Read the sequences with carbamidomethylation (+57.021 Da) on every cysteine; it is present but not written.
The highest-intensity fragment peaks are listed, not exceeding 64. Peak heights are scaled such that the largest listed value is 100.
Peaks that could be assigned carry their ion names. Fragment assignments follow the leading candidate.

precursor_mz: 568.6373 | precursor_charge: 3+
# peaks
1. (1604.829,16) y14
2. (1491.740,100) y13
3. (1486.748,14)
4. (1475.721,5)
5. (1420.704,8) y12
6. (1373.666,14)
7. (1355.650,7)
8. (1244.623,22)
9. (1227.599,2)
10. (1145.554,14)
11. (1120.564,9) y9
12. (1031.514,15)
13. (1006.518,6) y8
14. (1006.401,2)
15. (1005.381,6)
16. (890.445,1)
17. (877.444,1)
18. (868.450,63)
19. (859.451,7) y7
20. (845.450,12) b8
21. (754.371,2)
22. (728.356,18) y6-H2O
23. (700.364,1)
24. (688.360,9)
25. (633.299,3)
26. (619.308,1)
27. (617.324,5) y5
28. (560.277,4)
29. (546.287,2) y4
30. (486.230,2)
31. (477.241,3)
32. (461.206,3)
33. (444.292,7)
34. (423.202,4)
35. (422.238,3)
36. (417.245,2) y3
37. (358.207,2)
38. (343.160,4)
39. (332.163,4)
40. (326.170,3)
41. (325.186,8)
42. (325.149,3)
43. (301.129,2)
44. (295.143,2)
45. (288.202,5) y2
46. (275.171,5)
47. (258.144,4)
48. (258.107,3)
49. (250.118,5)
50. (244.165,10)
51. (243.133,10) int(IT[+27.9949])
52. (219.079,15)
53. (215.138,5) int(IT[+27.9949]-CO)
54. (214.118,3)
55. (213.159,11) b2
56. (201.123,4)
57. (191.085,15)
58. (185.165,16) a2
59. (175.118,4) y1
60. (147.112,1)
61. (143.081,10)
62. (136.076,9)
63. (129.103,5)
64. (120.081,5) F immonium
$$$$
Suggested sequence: VLAGDKNFIT[+27.9949]AEELR
Reliability: highly likely, 85%
Other candidates: another sequence or form [less likely, 15%]
Theoretical neutral mass: 1702.8890 Da
Precursor mass error: +0.6 ppm
Bond coverage: 11 of 14
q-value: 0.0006
Protein match: Alpha-actinin-4 (Actn4, P57780)
Residues: 855-869
Taxon: Mus musculus
Neutral mass: 1702.890 Da

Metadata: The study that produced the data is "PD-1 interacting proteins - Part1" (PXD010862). The biological source of the sample is Mus musculus. Sample details: material: CD4+ effector T cells; extract: Strep-Tactin affinity purification of PD-1 complexes. The peptides result from digestion with trypsin. Which instrument? Orbitrap Fusion Lumos. These are deconvoluted peaks, so an ion of higher charge, the precursor included, can appear at its 1+ m/z.